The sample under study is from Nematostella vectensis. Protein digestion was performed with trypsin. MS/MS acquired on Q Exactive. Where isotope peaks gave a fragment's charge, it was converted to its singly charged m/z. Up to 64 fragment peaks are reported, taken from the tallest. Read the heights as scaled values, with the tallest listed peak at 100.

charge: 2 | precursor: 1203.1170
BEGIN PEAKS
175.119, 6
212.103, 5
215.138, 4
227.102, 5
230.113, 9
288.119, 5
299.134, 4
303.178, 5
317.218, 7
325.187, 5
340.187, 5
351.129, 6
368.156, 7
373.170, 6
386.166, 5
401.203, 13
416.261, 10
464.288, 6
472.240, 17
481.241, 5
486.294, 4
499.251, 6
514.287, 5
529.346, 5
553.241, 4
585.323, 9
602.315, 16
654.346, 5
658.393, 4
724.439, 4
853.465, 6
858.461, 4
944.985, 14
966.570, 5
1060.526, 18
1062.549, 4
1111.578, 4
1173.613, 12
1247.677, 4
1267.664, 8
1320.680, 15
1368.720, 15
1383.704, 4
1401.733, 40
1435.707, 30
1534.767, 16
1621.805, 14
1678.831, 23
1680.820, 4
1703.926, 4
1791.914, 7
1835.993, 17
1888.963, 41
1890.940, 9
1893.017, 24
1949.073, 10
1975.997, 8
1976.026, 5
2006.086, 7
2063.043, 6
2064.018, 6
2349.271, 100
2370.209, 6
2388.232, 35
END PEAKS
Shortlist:
- GATISSPLGSVDFLDSAEEILQR	high
Calculated monoisotopic mass: 2404.2122 Da
Mass error: +3.0 ppm
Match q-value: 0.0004
Source protein: Acyl-coenzyme A oxidase (NEMVEDRAFT_v1g237514, A7STV6)
Position in protein: 475-497
Protein's organism: Nematostella vectensis
Neutral mass: 2404.219 Da
Stretches of unproven order: G1-T3, D15-S16, A17-E18
Annotation: y1 = 175.119, b3-18 = 212.103, b3 = 230.113, int. SAE = 288.119, y2 = 303.178, b4-18 = 325.187, y3 = 416.261, b6-18 = 499.251, y4 = 529.346, y5 = 658.393, y7 = 858.461, y17^2+ = 944.985, y9 = 1060.526, y10 = 1173.613, y11 = 1320.680, y12 = 1435.707, y13 = 1534.767, y14 = 1621.805, y15 = 1678.831, y16 = 1791.914, y17 = 1888.963, y18 = 1975.997, y19 = 2063.043